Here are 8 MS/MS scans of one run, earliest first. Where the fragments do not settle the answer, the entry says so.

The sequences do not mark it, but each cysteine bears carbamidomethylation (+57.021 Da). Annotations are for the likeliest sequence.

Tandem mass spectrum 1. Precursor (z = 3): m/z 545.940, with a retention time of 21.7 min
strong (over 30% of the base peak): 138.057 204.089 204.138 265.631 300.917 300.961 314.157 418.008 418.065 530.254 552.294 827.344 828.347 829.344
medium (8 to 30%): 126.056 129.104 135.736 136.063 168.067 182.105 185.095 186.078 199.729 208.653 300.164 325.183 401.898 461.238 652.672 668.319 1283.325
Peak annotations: none
Call: none found

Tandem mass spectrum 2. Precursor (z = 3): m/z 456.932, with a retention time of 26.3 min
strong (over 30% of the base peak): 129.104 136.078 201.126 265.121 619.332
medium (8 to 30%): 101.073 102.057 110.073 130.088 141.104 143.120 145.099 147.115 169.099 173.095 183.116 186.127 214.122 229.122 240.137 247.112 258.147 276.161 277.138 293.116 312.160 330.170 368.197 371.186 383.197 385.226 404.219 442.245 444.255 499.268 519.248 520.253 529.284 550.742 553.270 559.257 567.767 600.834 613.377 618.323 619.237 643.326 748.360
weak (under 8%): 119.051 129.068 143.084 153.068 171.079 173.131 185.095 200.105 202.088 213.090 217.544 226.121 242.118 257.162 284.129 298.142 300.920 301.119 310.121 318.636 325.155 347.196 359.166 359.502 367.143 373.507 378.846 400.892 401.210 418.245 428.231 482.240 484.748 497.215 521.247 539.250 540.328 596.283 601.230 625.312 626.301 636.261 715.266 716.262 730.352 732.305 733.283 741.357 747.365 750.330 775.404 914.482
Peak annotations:
y1 +K: 147.115
y4 +SGH: 428.231
y5 +T: 529.284
y6 +N: 643.326
y9 +ASI: 914.482
b6: 613.377
y1-18: 129.104
y1-17: 130.088
y6-18: 625.312
y6-17: 626.301
H immonium: 110.073
Call: LKNVASINTSGHK - 0.80; alternatively other - 0.20

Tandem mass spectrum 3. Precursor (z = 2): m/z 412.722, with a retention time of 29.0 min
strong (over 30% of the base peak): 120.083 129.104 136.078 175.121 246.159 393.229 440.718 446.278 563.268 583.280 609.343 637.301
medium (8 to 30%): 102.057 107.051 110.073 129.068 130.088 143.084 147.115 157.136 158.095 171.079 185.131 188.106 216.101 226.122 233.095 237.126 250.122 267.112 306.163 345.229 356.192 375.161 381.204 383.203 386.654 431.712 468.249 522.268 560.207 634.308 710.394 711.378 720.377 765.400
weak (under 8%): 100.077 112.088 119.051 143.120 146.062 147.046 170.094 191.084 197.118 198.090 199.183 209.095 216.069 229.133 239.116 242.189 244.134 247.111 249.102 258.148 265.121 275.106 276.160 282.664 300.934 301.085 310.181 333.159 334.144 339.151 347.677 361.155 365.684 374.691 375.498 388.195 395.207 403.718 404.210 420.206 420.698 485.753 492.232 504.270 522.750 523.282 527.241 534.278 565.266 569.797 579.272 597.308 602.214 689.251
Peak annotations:
y1 +R: 175.121
y3 +GI: 345.229
y4 +T: 446.278
y5 +Y: 609.343
y6 +T: 710.394
b2 +NT: 216.101
y1-17: 158.095
b2-18: 198.090
b3-18: 361.155
a2: 188.106
parent-18(2+): 403.718
parent-17(2+): 404.210
R-17 immonium: 112.088
Y immonium: 136.078
Call: NTYTGIR - 0.90
Chemical formula: C35H57N11O12
Calculated monoisotopic mass: 823.4188 Da

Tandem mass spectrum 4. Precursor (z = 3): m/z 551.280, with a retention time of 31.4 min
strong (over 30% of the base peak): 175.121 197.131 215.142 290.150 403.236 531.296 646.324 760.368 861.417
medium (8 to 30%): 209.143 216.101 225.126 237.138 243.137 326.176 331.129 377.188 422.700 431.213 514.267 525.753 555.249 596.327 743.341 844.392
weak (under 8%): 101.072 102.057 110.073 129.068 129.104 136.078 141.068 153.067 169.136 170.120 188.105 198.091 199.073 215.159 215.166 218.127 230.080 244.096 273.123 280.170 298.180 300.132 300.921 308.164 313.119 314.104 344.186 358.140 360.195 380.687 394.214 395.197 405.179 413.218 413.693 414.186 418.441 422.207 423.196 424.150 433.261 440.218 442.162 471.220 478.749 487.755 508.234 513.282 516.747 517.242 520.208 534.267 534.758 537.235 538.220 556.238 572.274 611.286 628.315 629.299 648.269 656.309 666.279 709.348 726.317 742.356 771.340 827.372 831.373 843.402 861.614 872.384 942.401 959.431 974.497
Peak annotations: none
Call: not identified

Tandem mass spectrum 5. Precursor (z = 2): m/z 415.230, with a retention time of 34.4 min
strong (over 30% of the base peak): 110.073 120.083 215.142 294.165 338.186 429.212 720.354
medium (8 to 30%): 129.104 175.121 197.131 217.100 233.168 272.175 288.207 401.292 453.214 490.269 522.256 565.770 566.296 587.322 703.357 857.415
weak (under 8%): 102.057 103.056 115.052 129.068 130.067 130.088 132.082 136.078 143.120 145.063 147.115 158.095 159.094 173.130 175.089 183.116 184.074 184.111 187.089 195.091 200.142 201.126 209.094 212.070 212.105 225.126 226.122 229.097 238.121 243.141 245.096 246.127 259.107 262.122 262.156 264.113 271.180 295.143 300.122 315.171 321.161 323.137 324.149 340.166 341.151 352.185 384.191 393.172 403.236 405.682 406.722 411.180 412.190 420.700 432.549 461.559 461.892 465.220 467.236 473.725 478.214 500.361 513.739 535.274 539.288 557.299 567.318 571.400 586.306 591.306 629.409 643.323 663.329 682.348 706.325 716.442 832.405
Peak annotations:
y1 +R: 175.121
y2 +I: 288.207
y3 +D: 403.236
y4 +S: 490.269
y5 +P: 587.322
y5(2+): 294.165
y1-17: 158.095
y2-17: 271.180
b2-18: 225.126
a1: 102.057
a2: 215.142
Call: ELPSDIR - 0.85; alternatively other - 0.15
Chemical formula: C35H60N10O13
Calculated monoisotopic mass: 828.4341 Da
Likely interfering peptide: SGNAVILR [z=2] - b2 145.063, b3 259.107, y3 401.292, b5 429.212, y4 500.361, y5 571.400

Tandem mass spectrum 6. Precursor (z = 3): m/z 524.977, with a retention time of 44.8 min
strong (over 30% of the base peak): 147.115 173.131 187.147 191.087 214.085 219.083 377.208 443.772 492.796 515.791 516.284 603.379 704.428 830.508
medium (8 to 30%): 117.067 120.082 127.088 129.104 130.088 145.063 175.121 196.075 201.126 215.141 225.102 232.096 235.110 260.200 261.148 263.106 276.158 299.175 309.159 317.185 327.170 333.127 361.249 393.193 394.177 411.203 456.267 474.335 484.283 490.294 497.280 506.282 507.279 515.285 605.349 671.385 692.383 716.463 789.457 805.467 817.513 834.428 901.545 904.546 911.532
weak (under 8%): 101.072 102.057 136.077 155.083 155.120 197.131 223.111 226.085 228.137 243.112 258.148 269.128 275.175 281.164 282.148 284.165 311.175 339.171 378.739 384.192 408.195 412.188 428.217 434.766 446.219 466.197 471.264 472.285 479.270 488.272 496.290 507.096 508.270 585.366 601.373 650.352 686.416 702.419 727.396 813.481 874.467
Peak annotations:
y1 +K: 147.115
y3 +AG: 275.175
y6 +INV: 601.373
y7 +T: 702.419
y8 +S: 789.457
b2 +LS: 201.126
b6: 671.385
y1-18: 129.104
y1-17: 130.088
y3-17: 258.148
y5-17: 471.264
a2: 173.131
Call: LSLKNDISTINVAGK - 0.90
Chemical formula: C68H121N19O23
Calculated monoisotopic mass: 1571.8883 Da
Likely interfering peptide: GSSLTLLTEK [z=2] - b2 145.063, b3 232.096, y2 276.158, y3 377.208, y4 490.294, y5 603.379, y6 704.428, y7 817.513, y8 904.546

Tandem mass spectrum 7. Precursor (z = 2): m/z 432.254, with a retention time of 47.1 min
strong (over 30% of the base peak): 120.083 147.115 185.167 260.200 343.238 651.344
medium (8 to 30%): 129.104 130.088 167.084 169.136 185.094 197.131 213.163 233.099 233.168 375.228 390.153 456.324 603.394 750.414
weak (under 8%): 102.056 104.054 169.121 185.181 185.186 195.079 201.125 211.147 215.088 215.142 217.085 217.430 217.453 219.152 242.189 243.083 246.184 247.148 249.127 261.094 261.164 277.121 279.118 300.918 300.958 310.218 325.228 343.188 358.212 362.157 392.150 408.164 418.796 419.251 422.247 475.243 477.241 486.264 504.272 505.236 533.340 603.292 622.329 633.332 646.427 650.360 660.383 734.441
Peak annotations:
y1 +K: 147.115
y3 +LD: 375.228
y4 +E: 504.272
y5 +F: 651.344
y6 +V: 750.414
b2 +IV: 213.163
y1-18: 129.104
y1-17: 130.088
y4-18: 486.264
y5-18: 633.332
a2: 185.167
internal FELD: 505.236
E immonium: 102.056
F immonium: 120.083
Call: IVFELDK - 0.80; alternatively IVFEDLK - 0.10
Two adjacent residues could be the other way round.
Likely interfering peptide: EMFIPVK [z=2] - y2 246.184, b2 261.094, y3 343.238, b3 408.164, y4 456.324, y5 603.394, y6 734.441

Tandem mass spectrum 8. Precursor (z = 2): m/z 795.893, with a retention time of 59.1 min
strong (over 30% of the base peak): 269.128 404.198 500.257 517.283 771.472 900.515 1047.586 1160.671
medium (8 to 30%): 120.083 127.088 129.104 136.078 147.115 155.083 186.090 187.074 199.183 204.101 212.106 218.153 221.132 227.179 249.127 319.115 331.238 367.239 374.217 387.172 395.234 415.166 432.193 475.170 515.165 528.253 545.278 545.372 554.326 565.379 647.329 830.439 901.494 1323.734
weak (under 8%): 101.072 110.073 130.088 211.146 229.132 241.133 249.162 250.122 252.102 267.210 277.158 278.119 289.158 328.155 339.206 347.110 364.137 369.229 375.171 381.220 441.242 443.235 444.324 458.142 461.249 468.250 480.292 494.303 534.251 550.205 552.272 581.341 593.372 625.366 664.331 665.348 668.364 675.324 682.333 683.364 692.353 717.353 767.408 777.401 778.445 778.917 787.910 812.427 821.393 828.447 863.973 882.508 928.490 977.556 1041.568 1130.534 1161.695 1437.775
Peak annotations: none
Call: no reliable match

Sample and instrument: Sample details: material: bacterial cells; medium: meat simulation medium; time: exponential growth phase. Proteins were proteolysed with trypsin. Tandem mass spectra were obtained on Q Exactive HF-X by means of HCD fragmentation.